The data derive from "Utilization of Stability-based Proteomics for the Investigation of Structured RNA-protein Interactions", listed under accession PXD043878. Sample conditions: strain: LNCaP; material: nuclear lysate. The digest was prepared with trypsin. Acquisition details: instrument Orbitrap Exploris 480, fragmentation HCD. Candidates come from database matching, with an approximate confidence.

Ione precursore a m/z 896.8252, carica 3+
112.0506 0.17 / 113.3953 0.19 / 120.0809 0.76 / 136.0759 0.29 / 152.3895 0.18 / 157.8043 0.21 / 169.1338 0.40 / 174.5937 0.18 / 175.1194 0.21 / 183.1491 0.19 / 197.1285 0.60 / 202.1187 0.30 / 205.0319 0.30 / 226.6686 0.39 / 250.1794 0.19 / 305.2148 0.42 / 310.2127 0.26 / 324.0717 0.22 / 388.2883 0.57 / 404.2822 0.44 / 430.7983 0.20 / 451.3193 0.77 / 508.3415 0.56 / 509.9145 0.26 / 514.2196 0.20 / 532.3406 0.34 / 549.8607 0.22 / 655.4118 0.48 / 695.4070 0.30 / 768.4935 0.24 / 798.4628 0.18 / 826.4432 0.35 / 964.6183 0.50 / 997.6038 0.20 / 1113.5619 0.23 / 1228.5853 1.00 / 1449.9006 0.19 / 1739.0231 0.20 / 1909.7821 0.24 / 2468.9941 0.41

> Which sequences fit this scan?
[+304.2071]-VQYMTGEDPSQALPVIFGK[+304.2071], probability 99%

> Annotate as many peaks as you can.
120.0809 is imm. F, 136.0759 is imm. Y, 169.1338 is int(PV-CO), 197.1285 is int(PV), 305.2148 is tag ion, 310.2127 is int(LPV), 404.2822 is b1, 451.3193 is y1, 508.3415 is y2, 532.3406 is b2, 655.4118 is y3, 695.4070 is b3, 768.4935 is y4, 826.4432 is b4, 964.6183 is y6, 1113.5619 is b7, 1228.5853 is b8